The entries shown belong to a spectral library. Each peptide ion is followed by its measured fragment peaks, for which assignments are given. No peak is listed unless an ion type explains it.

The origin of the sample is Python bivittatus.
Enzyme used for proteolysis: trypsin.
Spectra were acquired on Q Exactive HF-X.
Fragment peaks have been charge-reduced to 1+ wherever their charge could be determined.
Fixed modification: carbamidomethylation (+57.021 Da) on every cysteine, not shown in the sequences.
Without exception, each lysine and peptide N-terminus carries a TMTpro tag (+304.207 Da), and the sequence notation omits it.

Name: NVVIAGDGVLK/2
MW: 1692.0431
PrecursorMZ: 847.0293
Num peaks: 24
305.21 11 cleaved tag
419.26 30 b1
451.32 42 y1
490.33 13 a2
518.33 35 b2
564.40 21 y2
589.40 6 a3
617.39 49 b3
702.48 4 y4-H2O
720.49 30 y4
730.48 32 b4
801.52 18 b5
835.52 5 y5
858.54 4 b6
892.54 21 y6
963.58 27 y7
973.56 22 b7
1030.59 8 b8
1076.66 18 y8
1129.65 13 b9
1175.73 10 y9
1242.74 9 b10
1274.80 4 y10
1693.05 100 parent
Probability correct: 0.99

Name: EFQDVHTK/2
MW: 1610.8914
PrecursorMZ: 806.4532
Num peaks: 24
110.07 2 H immonium
305.21 7 cleaved tag
406.26 3 a1
434.26 17 b1
451.32 16 y1
534.36 2 y2-H2O
552.37 24 y2
553.33 2 a2
671.42 4 y3-H2O
689.43 25 y3
709.38 5 b3
770.48 2 y4-H2O
788.49 18 y4
824.41 39 b4
895.48 3 a5
903.52 5 y5
923.48 19 b5
1014.55 2 y6-NH3
1032.54 4 a6
1060.54 14 b6
1160.64 6 y7-H2O
1161.58 5 b7
1178.65 7 y7
1611.90 100 parent
Probability correct: 0.99

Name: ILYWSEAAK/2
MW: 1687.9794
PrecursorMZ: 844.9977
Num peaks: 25
159.09 5 W immonium
305.21 39 cleaved tag
390.30 43 a1
418.30 100 b1
451.32 56 y1
503.39 5 a2
522.36 31 y2
531.38 70 b2
593.39 32 y3
666.45 13 a3
694.45 60 b3
722.44 15 y4
809.47 45 y5
852.53 14 a4
880.53 20 b4
949.55 5 b5-H2O
967.56 13 b5
995.55 34 y6
1078.59 6 b6-H2O
1096.60 21 b6
1158.61 25 y7
1167.64 20 b7
1238.67 16 b8
1271.70 23 y8
1688.99 93 parent
Probability correct: 0.99

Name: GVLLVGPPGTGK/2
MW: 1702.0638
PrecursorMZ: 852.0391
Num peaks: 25
155.08 3 int. GP
305.21 12 cleaved tag
362.24 17 b1
433.31 14 a2
451.32 15 y1
461.30 43 b2
508.34 18 y2
546.39 6 a3
574.39 73 b3
609.39 7 y3
659.48 12 a4
666.41 8 y4
687.47 85 b4
758.55 7 a5
763.46 31 y5
786.54 55 b5
842.51 3 y6-H2O
843.56 36 b6
860.52 80 y6
899.53 7 y7-H2O
917.54 100 y7
1016.61 26 y8
1129.69 10 y9
1242.77 7 y10
1703.07 67 parent
Probability correct: 0.99

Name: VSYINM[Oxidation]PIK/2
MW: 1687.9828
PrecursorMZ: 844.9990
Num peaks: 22
305.21 32 cleaved tag
376.29 30 a1
404.28 69 b1
451.32 95 y1
491.31 29 b2
626.38 18 a3
636.37 13 b3-H2O
654.38 44 b3
661.46 100 y3
739.47 11 a4
744.49 30 y4-CH4SO
767.46 41 b4
853.51 13 a5
858.54 32 y5-CH4SO
881.51 50 b5
922.54 13 y5
964.54 31 b6-CH4SO
971.62 14 y6-CH4SO
1028.54 19 b6
1174.68 15 b8-CH4SO
1221.72 21 y8-CH4SO
1688.99 62 parent
Probability correct: 0.99